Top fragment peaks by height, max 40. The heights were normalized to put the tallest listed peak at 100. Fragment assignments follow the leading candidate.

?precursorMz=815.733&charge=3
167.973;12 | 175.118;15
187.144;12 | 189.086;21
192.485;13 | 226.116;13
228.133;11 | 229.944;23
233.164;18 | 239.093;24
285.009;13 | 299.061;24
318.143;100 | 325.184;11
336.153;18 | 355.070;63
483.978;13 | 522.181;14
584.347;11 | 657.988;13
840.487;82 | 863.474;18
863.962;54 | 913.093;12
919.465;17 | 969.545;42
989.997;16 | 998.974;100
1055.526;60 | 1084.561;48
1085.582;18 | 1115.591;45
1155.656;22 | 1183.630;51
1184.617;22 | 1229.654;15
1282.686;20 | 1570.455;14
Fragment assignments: 175.118 = y1 +R, 840.487 = y7, 969.545 = y8 +E, 1084.561 = y9 +D, 1183.630 = y10 +V, 1282.686 = y11 +V, 998.974 = y17^2, 1055.526 = y18^2 +L, 189.086 = b2 +TS, 336.153 = b3 +F, 318.143 = b3-H2O, 228.133 = internal VQ
Rank 1: TSFLC[Carbamidomethyl]GLC[Carbamidomethyl]SHVVDEPEVQVLR [0.90]
Mods: carbamidomethylation on C5 and carbamidomethylation on C8; Chemical formula: C105H169N29O34S2; Calculated monoisotopic mass: 2444.1828 Da; Bonds covered: 9 of 20; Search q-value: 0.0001; Observed mass: 2444.177 Da; Residues the ladder does not order: T1-S2, C5-H10, P15-L20

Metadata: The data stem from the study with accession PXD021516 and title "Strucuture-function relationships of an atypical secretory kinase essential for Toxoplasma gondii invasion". This one is from Toxoplasma gondii GT1. Proteins were cut into peptides with trypsin. Source instrument: Q Exactive Plus.